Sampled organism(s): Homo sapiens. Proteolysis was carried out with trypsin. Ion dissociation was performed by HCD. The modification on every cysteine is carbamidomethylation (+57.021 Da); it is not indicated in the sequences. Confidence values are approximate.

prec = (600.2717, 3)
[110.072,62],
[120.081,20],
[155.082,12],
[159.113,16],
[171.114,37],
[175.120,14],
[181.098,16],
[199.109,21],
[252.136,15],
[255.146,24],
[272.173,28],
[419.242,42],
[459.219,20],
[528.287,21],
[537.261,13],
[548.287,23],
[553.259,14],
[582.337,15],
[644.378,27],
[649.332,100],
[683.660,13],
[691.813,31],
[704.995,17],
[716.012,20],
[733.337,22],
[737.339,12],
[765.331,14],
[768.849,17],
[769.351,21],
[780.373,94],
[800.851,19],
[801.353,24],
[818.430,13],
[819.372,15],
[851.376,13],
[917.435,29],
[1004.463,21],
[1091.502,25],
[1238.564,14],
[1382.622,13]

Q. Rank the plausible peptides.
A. PTAM[+15.9949]GSFSSHMTEFPR
Match probability: 99%
Other contenders: n/a

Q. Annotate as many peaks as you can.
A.
- 110.072: Imm-H
- 120.081: Imm-F
- 171.114: a2
- 175.120: y1
- 181.098: b2-H2O
- 199.109: b2
- 252.136: b3-H2O
- 255.146: y2-NH3
- 272.173: y2
- 419.242: y3
- 459.219: y7++
- 548.287: y4
- 649.332: y5
- 691.813: y12++
- 733.337: y13-CH4SO++
- 765.331: y13++
- 768.849: y14-CH4SO++
- 769.351: y14-CH4SO++ isotope
- 780.373: y6
- 800.851: y14++
- 801.353: y14++ isotope
- 819.372: y15-CH4SO++
- 851.376: y15++
- 917.435: y7
- 1004.463: y8
- 1091.502: y9
- 1238.564: y10
- 1382.622: y12

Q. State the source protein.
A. Basic helix-loop-helix ARNT-like protein 2 (BMAL2, Q8WYA1), residues 35 to 50.

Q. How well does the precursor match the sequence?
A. Against the calculated m/z of 600.2678, the error is +6.6 ppm.

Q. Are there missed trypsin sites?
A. No.

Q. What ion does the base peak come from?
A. The ion observed at m/z 649.332 is y5. It represents the last 5 residues (TEFPR), charge 1+.